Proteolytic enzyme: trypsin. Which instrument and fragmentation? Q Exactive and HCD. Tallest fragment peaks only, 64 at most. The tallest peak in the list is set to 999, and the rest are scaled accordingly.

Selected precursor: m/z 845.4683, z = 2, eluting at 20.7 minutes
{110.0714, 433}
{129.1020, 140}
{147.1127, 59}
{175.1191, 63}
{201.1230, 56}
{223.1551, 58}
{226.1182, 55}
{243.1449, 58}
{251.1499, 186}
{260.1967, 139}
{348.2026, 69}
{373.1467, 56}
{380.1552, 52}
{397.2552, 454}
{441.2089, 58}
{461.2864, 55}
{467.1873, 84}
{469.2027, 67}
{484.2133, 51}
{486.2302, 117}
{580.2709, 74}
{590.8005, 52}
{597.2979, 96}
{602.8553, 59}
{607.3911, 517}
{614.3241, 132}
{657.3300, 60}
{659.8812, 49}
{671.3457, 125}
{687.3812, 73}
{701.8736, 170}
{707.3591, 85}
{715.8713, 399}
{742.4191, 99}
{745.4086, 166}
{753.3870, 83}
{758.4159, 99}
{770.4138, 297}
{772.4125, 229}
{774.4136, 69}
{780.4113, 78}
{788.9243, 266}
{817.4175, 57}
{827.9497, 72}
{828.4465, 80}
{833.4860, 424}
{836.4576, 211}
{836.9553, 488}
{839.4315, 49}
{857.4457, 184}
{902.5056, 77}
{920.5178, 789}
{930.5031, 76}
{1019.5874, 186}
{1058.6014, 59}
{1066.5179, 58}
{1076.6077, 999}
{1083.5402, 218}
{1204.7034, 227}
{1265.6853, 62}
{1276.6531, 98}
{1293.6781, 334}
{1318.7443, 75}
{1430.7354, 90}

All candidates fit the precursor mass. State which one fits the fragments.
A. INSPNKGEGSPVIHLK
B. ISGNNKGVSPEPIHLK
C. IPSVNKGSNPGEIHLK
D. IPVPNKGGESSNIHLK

ISGNNKGVSPEPIHLK, listed as B. The counts of b and y ions that match are 9 for A, 26 for B, 9 for C and 9 for D.

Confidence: 0.99
Peak assignments: {"110.0714": "Imm-H", "129.1020": "y1-18", "147.1127": "y1", "201.1230": "b2", "223.1551": "IH-28 internal", "243.1449": "NK internal", "251.1499": "IH internal", "260.1967": "y2", "348.2026": "PIH internal", "373.1467": "SGNN internal", "397.2552": "y3", "461.2864": "PIHL internal", "469.2027": "b5-17", "486.2302": "b5", "590.8005": "b12(2+)", "597.2979": "b6-17", "602.8553": "y11(2+)", "607.3911": "y5", "614.3241": "b6", "659.8812": "y12(2+)", "671.3457": "b7", "687.3812": "PEPIHL internal", "707.3591": "b14-17(2+)", "715.8713": "b14(2+)", "742.4191": "a8", "745.4086": "y14(2+)", "753.3870": "b8-17", "770.4138": "b8", "772.4125": "b15(2+)", "780.4113": "y15-17(2+)", "788.9243": "y15(2+)", "833.4860": "y7", "836.4576": "precursor-18(2+)", "836.9553": "precursor-17(2+)", "839.4315": "b9-18", "857.4457": "b9", "902.5056": "y8-18", "920.5178": "y8", "1019.5874": "y9", "1058.6014": "y10-18", "1066.5179": "b11-17", "1076.6077": "y10", "1083.5402": "b11", "1204.7034": "y11", "1265.6853": "a13", "1276.6531": "b13-17", "1293.6781": "b13", "1318.7443": "y12", "1430.7354": "b14"}